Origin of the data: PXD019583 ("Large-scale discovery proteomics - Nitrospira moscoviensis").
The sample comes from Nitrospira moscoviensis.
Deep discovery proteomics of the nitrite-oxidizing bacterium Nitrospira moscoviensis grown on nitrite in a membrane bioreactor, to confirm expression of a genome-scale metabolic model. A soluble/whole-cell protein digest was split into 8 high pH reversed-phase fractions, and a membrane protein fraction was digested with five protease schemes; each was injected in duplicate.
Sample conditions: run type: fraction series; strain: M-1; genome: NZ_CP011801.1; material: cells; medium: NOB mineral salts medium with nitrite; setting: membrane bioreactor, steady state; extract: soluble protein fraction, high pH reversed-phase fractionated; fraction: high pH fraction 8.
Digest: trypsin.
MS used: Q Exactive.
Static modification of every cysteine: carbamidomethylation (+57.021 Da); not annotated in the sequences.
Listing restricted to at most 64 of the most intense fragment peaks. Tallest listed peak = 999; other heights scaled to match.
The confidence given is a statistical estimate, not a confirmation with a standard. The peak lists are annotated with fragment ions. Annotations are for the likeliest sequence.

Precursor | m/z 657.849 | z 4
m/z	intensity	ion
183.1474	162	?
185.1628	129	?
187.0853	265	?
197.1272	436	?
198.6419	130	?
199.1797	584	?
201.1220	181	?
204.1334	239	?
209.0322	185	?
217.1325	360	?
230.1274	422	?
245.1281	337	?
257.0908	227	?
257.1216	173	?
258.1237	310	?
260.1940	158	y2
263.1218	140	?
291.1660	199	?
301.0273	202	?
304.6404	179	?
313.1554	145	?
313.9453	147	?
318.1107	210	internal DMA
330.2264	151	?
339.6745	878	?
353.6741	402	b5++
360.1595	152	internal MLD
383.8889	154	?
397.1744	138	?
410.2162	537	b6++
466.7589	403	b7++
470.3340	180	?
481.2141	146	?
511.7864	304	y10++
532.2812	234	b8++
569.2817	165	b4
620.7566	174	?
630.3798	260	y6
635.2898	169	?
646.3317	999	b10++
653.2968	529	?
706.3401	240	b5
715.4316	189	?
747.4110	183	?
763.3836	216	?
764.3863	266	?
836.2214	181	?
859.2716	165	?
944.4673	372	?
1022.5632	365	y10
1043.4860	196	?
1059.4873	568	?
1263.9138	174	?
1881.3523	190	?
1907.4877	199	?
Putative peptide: REPWHLLMLDMALPGTHGVDVLK
Assignment confidence: highly likely, 90%
Also possible: -
Chemical formula: C119H190N32O31S2
Calculated monoisotopic mass: 2627.3716 Da
Share of listed intensity explained: 30%
Bonds covered: 9 of 22
Neutral mass: 2627.367 Da